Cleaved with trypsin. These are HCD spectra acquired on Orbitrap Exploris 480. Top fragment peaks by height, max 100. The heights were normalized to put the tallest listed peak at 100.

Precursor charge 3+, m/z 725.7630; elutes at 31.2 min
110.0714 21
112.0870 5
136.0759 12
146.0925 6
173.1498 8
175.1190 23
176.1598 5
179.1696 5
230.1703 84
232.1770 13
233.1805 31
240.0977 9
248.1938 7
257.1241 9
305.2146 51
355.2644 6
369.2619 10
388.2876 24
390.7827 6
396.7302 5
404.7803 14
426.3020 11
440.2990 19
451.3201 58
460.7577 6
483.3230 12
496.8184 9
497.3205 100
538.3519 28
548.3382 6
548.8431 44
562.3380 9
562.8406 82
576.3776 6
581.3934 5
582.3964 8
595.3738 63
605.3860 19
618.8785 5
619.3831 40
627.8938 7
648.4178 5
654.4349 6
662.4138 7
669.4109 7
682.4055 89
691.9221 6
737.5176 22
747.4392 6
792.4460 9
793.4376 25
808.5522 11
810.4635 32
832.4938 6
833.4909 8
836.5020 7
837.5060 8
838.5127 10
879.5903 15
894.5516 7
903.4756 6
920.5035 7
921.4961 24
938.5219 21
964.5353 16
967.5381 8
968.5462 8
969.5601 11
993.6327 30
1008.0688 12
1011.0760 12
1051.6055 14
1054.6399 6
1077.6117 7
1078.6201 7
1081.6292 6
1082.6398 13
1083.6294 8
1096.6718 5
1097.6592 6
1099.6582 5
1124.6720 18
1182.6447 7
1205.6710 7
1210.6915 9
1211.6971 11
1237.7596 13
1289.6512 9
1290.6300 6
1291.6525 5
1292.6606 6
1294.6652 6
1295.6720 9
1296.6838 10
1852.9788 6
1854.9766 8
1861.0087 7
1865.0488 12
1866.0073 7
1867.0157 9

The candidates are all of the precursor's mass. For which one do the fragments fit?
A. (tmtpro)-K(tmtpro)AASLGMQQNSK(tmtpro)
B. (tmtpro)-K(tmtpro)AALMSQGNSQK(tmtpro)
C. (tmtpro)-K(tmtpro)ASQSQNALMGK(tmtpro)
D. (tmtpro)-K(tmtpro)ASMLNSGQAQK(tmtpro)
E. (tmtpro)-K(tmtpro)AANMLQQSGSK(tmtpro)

E, (tmtpro)-K(tmtpro)AANMLQQSGSK(tmtpro). For the b and y ions, the match counts are 9 for A, 8 for B, 5 for C, 5 for D and 22 for E.

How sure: 99%
Interpreted peaks: 257.1241 int. QQ; 305.2146 cleaved tag; 369.2619 b(1)^2; 396.7302 y(5)-H2O^2; 404.7803 b(2)^2; 440.2990 b(3)^2; 451.3201 y(1); 460.7577 y(6)-H2O^2; 497.3205 b(4)^2; 538.3519 y(2); 562.8406 b(5)^2; 595.3738 y(3); 619.3831 b(6)^2; 682.4055 y(4); 737.5176 b(1); 747.4392 b(8)^2; 792.4460 y(5)-H2O; 793.4376 y(5)-NH3; 808.5522 b(2); 810.4635 y(5); 879.5903 b(3); 920.5035 y(6)-H2O; 921.4961 y(6)-NH3; 938.5219 y(6); 993.6327 b(4); 1051.6055 y(7); 1096.6718 a(5); 1124.6720 b(5); 1182.6447 y(8); 1237.7596 b(6); 1296.6838 y(9)